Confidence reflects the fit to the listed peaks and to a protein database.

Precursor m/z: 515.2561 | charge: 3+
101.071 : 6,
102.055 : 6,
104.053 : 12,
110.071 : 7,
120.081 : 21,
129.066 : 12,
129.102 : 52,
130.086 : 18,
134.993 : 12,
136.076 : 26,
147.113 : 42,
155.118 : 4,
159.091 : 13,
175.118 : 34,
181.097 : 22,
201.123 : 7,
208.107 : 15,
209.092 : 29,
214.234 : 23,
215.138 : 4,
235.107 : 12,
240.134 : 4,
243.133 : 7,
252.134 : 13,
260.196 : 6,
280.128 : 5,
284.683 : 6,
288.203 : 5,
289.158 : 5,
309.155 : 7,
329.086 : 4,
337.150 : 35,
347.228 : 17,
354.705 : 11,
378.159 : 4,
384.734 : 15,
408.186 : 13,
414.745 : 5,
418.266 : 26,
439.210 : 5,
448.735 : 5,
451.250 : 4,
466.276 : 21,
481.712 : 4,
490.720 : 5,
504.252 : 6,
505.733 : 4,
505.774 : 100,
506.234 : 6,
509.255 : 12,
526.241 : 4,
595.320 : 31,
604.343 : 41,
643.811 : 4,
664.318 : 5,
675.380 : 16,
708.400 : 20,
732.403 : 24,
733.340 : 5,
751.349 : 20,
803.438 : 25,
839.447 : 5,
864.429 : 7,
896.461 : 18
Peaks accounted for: immonium Q at 101.07; a1 at 102.06; immonium M at 104.05; immonium F at 120.08; immonium Y at 136.08; y1 at 175.12; b2-18 at 240.13; y4-18^2+ at 289.16; y5^2+ at 354.71; y7^2+ at 448.74; y3 at 466.28; y8-17^2+ at 504.25; prec-18^3+ at 509.26; y4 at 595.32; y10^2+ at 643.81; y5 at 708.40; y6 at 839.45; y7 at 896.46
Peptide call: EKDFQGMLEYKR
Match confidence: confident
PTMs: none; Chemical formula: C68H106N18O21S; Error: -2.3 ppm; Intensity explained: 26%; Backbone bonds with an ion: 7 of 11; Source protein: Unconventional myosin-Va (Myo5a, Q99104); Protein's organism: Mus musculus; Measured neutral mass: 1542.746 Da
Probable co-eluting peptide: QPAGAWASIK [z=2] - y1 at 147.11; y2 at 260.20; y3 at 347.23; y4 at 418.27; y5 at 604.34; y6 at 675.38; y7 at 732.40; y8 at 803.44

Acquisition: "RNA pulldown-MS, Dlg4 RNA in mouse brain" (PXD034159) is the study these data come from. The origin of the sample is Mus musculus. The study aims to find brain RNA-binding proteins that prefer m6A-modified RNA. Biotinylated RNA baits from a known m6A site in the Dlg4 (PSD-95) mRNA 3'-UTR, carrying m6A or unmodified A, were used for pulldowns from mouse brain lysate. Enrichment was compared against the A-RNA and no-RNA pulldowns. The sample: material: brain lysate; extract: RNA pulldown eluate (biotin elution). The digest was prepared with trypsin. The measurements were made on Q Exactive HF.